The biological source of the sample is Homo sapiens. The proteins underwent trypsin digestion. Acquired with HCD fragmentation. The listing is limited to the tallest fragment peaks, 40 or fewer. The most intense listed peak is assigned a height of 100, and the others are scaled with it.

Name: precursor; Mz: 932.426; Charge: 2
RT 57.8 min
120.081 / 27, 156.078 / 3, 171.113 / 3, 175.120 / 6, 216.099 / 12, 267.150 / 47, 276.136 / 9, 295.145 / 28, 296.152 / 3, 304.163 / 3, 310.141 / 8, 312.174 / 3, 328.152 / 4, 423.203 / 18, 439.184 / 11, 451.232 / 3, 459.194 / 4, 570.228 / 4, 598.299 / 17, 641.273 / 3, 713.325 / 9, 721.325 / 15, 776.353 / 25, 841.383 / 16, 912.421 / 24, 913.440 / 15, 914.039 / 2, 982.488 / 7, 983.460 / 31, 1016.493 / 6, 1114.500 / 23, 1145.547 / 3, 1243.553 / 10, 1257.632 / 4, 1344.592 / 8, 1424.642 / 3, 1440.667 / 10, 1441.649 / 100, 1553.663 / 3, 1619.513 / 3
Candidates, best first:
#1 FFQPTEMAAQDFFQ[Deamidated]R [confident, 99%]
Formula: C86H118N20O25S; Monoisotopic mass: 1862.8298 Da; Explained intensity: 82%; Protein match: AP-2 complex subunit alpha-1 (AP2A1, O95782); Location: 864-878; Organism: Homo sapiens; Residues the ladder does not order: none
Marked peaks:
120.081 / 27 imm. F, 156.078 / 3 unknown, 171.113 / 3 unknown, 175.120 / 6 y1, 216.099 / 12 unknown, 267.150 / 47 a2, 276.136 / 9 int FQ, 295.145 / 28 b2, 296.152 / 3 unknown, 304.163 / 3 y2, 310.141 / 8 int PTE-H2O, 312.174 / 3 unknown, 328.152 / 4 int PTE, 423.203 / 18 b3, 439.184 / 11 unknown, 451.232 / 3 y3, 459.194 / 4 int PTEM, 570.228 / 4 unknown, 598.299 / 17 y4, 641.273 / 3 unknown, 713.325 / 9 y5, 721.325 / 15 y12 2+, 776.353 / 25 y13-H2O 2+, 841.383 / 16 y6, 912.421 / 24 y7, 913.440 / 15 unknown, 914.039 / 2 unknown, 982.488 / 7 unknown, 983.460 / 31 y8, 1016.493 / 6 unknown, 1114.500 / 23 y9, 1145.547 / 3 unknown, 1243.553 / 10 y10, 1257.632 / 4 unknown, 1344.592 / 8 y11, 1424.642 / 3 unknown, 1440.667 / 10 unknown, 1441.649 / 100 y12, 1553.663 / 3 unknown, 1619.513 / 3 unknown